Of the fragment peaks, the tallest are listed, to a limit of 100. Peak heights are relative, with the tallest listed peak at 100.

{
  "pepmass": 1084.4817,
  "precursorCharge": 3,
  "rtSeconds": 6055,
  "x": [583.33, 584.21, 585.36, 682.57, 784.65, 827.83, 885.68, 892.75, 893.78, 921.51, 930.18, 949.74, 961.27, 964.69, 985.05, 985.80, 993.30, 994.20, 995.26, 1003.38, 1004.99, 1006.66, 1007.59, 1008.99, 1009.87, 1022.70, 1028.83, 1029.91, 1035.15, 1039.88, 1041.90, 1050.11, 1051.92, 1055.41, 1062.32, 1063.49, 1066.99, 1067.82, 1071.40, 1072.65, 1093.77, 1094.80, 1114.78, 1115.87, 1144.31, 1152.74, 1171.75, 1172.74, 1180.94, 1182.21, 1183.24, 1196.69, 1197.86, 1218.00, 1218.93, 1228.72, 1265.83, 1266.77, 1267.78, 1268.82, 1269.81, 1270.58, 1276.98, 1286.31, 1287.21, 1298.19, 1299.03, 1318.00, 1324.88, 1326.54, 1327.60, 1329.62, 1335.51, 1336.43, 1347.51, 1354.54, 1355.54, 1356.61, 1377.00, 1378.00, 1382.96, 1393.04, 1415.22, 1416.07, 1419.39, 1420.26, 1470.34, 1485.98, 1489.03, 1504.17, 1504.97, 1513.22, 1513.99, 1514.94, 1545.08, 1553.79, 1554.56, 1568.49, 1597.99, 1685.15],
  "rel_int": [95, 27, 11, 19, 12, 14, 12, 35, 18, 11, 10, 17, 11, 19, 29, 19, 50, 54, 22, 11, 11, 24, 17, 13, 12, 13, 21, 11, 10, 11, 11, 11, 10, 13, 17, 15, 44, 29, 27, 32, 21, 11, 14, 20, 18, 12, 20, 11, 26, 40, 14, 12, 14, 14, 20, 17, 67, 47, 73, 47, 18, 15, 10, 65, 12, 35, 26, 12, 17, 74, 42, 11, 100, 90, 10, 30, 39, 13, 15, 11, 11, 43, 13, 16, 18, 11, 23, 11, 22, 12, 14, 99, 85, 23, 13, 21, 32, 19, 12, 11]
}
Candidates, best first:
* VQSTELC[Carbamidomethyl]AGHLAGGTDSC[Propionamide]QGDSGGPLVC[Carbamidomethyl]FEK (85%)
PTMs: carbamidomethylation on C7, propionamide on C18 and carbamidomethylation on C28
Molecular formula: C133H211N39O50S3
Calculated monoisotopic mass: 3250.4329 Da
Mass error: -3.0 ppm
Matched intensity: 39%
Backbone bonds with an ion: 19 of 30
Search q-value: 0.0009
Protein: Plasminogen (PLG, P00747)
Position in protein: 739-769
Taxon: Homo sapiens
Precursor neutral mass: 3250.423 Da
Order not fixed by the main ion series: V1-E5, L6-C7, G9-L11, G14-T15, S17-C18, P25-L26, E30-K31
Fragment annotation: 583.33 -> y4 | 682.57 -> y5 | 892.75 -> y7 | 949.74 -> y8 | 1006.66 -> y9 | 1093.77 -> y10 | 1265.83 -> y12 | 885.68 -> y16^2+ | 964.69 -> y18^2+ | 993.30 -> y19^2+ | 1028.83 -> y20^2+ | 1182.21 -> y23^2+ | 1218.00 -> y24^2+ | 1354.54 -> y26^2+ | 1196.69 -> b11 | 1267.78 -> b12 | 1324.88 -> b13 | 1597.99 -> b16 | 930.18 -> b18^2+ | 994.20 -> b19^2+ | 1022.70 -> b20^2+ | 1180.94 -> b24^2+ | 1335.51 -> b27^2+ | 1415.22 -> b28^2+ | 1489.03 -> b29^2+ | 584.21 -> y4 M+1 | 893.78 -> y7 M+1 | 1007.59 -> y9 M+1 | 1094.80 -> y10 M+1 | 1266.77 -> y12 M+1 | 1268.82 -> b12 M+1

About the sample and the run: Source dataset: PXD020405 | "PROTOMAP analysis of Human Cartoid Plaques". Source species: Homo sapiens. Sample details: material: carotid atherosclerotic plaque tissue; clinical group: carotid atherosclerosis; method: SDS-PAGE in-gel tryptic digest, label-free LC-MS/MS; fraction: gel band 5. Digestion protease: trypsin. The fragmentation method was CID. Fragment tolerance: 0.5 m/z.